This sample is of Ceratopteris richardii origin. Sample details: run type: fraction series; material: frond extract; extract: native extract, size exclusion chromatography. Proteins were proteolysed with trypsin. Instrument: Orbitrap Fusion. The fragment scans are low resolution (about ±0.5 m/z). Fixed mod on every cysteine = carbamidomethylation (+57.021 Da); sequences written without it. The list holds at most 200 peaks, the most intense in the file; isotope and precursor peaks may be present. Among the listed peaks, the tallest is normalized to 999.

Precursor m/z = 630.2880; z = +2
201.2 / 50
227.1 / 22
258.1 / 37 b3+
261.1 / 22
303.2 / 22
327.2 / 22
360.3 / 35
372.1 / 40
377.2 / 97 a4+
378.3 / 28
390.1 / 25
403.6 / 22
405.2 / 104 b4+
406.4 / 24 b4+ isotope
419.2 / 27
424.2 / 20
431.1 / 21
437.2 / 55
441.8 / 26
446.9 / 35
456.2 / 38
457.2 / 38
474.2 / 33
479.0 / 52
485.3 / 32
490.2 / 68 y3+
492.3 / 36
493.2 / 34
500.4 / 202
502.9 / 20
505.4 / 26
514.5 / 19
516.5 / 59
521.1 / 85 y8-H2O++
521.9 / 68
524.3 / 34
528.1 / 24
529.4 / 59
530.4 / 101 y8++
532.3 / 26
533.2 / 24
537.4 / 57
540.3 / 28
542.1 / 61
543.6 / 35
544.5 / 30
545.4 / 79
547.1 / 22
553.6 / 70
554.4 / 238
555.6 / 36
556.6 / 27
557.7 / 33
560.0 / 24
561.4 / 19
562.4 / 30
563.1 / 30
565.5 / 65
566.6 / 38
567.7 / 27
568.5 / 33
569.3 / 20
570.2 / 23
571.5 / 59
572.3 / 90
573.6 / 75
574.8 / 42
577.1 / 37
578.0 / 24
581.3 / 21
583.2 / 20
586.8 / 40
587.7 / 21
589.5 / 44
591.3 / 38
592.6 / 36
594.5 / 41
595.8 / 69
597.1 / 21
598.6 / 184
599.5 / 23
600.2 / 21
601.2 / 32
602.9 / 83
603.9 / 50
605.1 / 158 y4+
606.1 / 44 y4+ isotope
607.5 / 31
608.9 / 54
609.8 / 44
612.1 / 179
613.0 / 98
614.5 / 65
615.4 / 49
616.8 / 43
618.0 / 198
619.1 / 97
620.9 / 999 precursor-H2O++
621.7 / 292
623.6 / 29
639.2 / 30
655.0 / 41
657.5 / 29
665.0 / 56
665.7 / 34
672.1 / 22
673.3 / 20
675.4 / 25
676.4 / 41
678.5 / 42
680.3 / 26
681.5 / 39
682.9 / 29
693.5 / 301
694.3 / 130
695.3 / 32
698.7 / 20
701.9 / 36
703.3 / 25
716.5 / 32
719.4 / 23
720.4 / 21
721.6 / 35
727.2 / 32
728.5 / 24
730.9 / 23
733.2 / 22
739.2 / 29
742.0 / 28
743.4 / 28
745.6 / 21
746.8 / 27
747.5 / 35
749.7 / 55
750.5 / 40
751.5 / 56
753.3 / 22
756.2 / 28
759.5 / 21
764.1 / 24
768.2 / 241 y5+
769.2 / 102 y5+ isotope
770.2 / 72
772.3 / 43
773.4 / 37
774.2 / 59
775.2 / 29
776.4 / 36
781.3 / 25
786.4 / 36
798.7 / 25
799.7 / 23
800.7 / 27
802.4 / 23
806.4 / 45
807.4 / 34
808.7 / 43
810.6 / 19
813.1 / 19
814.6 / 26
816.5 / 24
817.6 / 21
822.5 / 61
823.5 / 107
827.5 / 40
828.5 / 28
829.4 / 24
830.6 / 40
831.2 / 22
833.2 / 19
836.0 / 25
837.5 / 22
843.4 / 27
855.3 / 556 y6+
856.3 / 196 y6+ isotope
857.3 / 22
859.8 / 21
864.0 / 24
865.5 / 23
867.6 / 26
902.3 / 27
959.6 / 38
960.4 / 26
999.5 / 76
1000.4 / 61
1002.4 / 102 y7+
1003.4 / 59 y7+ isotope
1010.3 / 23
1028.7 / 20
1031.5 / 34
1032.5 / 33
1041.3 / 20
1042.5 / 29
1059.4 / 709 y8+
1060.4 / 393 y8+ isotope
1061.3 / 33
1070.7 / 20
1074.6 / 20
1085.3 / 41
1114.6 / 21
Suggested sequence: SLGFSYDWER
Certainty: 99%
Modifications: none
Molecular formula: C58H78N14O18
Monoisotopic mass: 1258.5619 Da
Mass error: -0.3 ppm
Cleavages seen: 6 of 9
Protein: leucine--tRNA ligase (KP509_03G067300, A0A8T2V893)
Position in protein: 215-224
Organism: Ceratopteris richardii
Order taken from the database: S1-L2, W8-R10